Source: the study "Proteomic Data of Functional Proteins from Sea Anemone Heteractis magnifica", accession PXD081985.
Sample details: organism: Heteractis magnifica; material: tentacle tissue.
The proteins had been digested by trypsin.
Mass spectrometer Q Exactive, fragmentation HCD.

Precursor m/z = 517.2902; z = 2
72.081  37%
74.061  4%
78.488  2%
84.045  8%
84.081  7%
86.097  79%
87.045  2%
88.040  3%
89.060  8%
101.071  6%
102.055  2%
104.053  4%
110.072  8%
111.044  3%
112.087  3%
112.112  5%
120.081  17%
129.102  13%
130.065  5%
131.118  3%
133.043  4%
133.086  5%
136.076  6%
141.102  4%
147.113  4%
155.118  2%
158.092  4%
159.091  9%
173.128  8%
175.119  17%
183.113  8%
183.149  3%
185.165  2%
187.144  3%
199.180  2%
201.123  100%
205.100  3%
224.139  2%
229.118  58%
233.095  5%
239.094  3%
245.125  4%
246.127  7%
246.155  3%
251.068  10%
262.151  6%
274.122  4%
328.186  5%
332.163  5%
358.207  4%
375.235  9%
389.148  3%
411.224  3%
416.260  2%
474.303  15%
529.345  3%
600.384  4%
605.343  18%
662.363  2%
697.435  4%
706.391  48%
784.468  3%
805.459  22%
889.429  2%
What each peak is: 175.12 y1 +R; 262.15 y2 +S; 375.24 y3 +L; 474.30 y4 +V; 605.34 y5 +M; 706.39 y6 +T; 805.46 y7 +V; 229.12 b2 +DL; 328.19 b3 +V; 158.09 y1-17; 245.13 y2-17; 358.21 y3-17; 411.22 b4-18; 88.04 a1; 201.12 a2; 205.10 internal TM-28; 233.10 internal TM; 332.16 internal VTM; 72.08 imm. V; 74.06 imm. T; 86.10 imm. L/I; 104.05 imm. M; 112.09 imm. R-17
Sequence: DLVTMVLSR (confidence 99%)
Modified residues: none | Theoretical neutral mass: 1032.5638 Da | Precursor error: +2.0 ppm | Precursor neutral mass: 1032.566 Da